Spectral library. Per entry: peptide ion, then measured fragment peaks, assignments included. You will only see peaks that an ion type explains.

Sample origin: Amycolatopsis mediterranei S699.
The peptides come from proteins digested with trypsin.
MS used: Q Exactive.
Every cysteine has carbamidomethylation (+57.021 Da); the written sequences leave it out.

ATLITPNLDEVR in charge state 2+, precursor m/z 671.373
145.0970 52 a2
155.0811 83 b2-H2O
173.0915 105 b2
175.1188 122 y1
187.1439 62 int(TL-CO)
197.1281 41 int(TL-H2O)
199.1800 151 int(LI-CO)
212.1031 22 int(PN)
215.1385 130 int(TL)
227.1752 96 int(LI)
268.1651 755 b3-H2O
274.1872 114 y2
286.1756 174 b3
310.2117 19 int(TLI-H2O)
328.2232 67 int(TLI)
371.2653 70 a4
399.2615 51 b4
403.2314 109 y3
421.7211 136 y7^2+
472.2463 54 y8^2+
482.3014 37 b5-H2O
500.3092 22 b5
518.2556 39 y4
519.7794 18 y9-H2O^2+
631.3420 38 y5
728.3618 41 y6-NH3
745.3829 54 y6
825.4062 22 y7-NH3
842.4355 999 y7
926.4487 37 y8-NH3
943.4835 750 y8
1056.5684 295 y9
1169.6416 61 y10
Probability: 99%

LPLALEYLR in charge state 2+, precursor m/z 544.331
86.0969 999 L/I immonium
183.1491 596 a2
211.1440 263 b2
282.1802 195 int(PLA)
487.7887 219 y8^2+
693.3903 207 y5
764.4245 781 y6
877.5077 674 y7
Probability: 99%

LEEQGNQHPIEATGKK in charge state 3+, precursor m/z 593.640
129.1025 354 y1-H2O
130.0861 59 y1-NH3
147.1122 161 y1
186.1236 149 int(GK)
215.1388 999 a2
243.1333 635 b2
332.2279 41 y3
372.1699 41 b3
422.2459 57 y8^2+
490.7798 42 y9^2+
504.3106 53 y5
633.3588 55 y6
640.3390 70 y12^2+
695.8548 136 y13-NH3^2+
759.8850 58 y14-H2O^2+
760.3881 301 y14-NH3^2+
768.8864 63 y14^2+
824.8969 128 y15-NH3^2+
843.4945 431 y8
Probability: 99%